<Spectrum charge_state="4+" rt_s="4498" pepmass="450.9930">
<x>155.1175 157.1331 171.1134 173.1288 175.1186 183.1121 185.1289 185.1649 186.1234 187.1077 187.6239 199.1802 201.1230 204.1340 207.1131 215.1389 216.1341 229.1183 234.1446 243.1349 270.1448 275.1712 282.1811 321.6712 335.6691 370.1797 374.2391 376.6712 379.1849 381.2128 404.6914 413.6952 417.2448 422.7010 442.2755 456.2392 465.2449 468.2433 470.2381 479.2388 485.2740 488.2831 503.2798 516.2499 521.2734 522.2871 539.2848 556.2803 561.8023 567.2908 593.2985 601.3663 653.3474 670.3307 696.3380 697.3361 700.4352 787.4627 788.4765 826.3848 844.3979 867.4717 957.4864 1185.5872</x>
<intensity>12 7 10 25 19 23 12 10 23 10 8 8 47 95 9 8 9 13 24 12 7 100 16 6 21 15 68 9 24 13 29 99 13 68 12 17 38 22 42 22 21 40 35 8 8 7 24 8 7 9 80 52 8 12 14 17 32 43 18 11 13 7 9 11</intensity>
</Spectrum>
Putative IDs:
1. K(cam)EAFHSSILDLEVAGK (confidence 0.75)
2. (cam)-KEAFHSSILDLEVAGK (confidence 0.05)
3. KEAFH(cam)SSILDLEVAGK (confidence 0.05)
Protein match: Large ribosomal subunit protein bL25 (rplY, Q1LRQ2); Location: 52-67
Assignments (first sequence): 171.1134 -> internal VA | 173.1288 -> internal SI-CO | 183.1121 -> internal SI-H2O | 186.1234 -> y2-H2O | 187.1077 -> y2-NH3 | 187.6239 -> y4++ | 201.1230 -> internal SI | 204.1340 -> y2 | 215.1389 -> internal LE-CO | 229.1183 -> internal LD | 243.1349 -> internal LE | 275.1712 -> y3 | 335.6691 -> b5++ | 370.1797 -> b6-H2O++ | 374.2391 -> y4 | 379.1849 -> b6++ | 413.6952 -> b7-H2O++ | 422.7010 -> b7++ | 470.2381 -> b8-H2O++ | 479.2388 -> b8++ | 485.2740 -> y5-H2O | 503.2798 -> y5 | 516.2499 -> b4-NH3 | 539.2848 -> y15+++ | 593.2985 -> b10++ | 670.3307 -> b5 | 826.3848 -> b7-H2O | 844.3979 -> b7 | 957.4864 -> b8 | 1185.5872 -> b10

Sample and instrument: The sample was prepared from Cupriavidus metallidurans CH34. Sample conditions: medium: Tris-buffered mineral salt medium with sodium gluconate. Proteins were proteolysed with trypsin. Mass spectrometer: Orbitrap Exploris 480. Fragmentation method: HCD.